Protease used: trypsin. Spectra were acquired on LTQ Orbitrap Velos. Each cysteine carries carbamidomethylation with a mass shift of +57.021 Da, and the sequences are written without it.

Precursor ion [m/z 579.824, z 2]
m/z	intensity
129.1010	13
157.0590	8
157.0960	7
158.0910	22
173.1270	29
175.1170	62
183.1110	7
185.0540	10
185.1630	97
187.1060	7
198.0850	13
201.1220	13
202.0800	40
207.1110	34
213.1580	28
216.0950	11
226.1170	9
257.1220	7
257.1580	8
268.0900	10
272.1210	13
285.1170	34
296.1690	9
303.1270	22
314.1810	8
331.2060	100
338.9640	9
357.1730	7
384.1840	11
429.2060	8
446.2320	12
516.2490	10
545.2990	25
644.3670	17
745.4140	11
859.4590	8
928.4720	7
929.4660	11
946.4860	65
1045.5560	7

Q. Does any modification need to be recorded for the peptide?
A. No reportable modification.

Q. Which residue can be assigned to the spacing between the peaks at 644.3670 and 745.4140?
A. The gap amounts to 101.0470; the matching residue is threonine (T) at residue mass 101.0477.

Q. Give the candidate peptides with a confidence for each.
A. IVSNTVVDGVR
Conf.: 99%
Not ruled out: -

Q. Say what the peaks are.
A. y1 = 175.1170, y3 = 331.2060, y4 = 446.2320, y5 = 545.2990, y6 = 644.3670, y7 = 745.4140, y8 = 859.4590, y9 = 946.4860, y10 = 1045.5560, b2 = 213.1580, y1-NH3 = 158.0910, y2-NH3 = 257.1580, y3-NH3 = 314.1810, y4-NH3 = 429.2060, y9-H2O = 928.4720, y9-NH3 = 929.4660, a2 = 185.1630, internal-GV-CO = 129.1010, internal-GV = 157.0960, internal-TV-CO = 173.1270, internal-TV-H2O = 183.1110, internal-VS = 187.1060, internal-NT-H2O = 198.0850, internal-TV = 201.1220, internal-SN = 202.0800, internal-NT = 216.0950, internal-VDG = 272.1210, internal-SNT-H2O = 285.1170, internal-SNT = 303.1270

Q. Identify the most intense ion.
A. What appears at m/z 331.2060 is y3, namely the last 3 residues (GVR), charge 1+.